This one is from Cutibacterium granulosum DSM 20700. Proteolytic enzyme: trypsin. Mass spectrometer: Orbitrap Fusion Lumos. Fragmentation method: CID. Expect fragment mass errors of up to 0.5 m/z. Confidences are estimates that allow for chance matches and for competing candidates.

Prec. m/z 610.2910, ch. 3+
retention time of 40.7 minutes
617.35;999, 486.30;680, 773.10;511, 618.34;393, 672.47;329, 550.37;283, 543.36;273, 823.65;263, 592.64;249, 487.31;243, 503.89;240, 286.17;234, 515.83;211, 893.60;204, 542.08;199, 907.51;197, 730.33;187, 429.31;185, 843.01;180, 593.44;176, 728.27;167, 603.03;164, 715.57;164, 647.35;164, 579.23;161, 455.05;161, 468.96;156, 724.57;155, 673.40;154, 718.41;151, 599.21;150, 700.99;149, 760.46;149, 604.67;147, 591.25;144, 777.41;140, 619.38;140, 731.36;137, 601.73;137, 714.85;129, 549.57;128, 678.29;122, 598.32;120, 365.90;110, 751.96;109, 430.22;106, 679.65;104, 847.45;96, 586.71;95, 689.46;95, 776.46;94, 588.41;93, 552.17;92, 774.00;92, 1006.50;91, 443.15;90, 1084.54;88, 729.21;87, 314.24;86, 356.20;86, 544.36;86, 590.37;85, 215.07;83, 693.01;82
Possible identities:
1. ANMKYPAC[Carbamidomethyl]YLMGPNAK, 0.90
Formula: C80H125N21O22S3
Calculated monoisotopic mass: 1827.8470 Da
Precursor mass error: +2.3 ppm
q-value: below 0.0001
Matched peaks: 617.35 = y6, 486.30 = y5, 618.34 = y6 13C, 672.47 = b11++, 550.37 = b9++, 487.31 = y5 13C, 730.33 = y7, 429.31 = y4, 468.96 = b8++, 700.99 = b12++, 604.67 = precursor-H2O+++, 591.25 = b5-NH3, 365.90 = y7++, 776.46 = b7, 314.24 = y3-H2O, 693.01 = y12++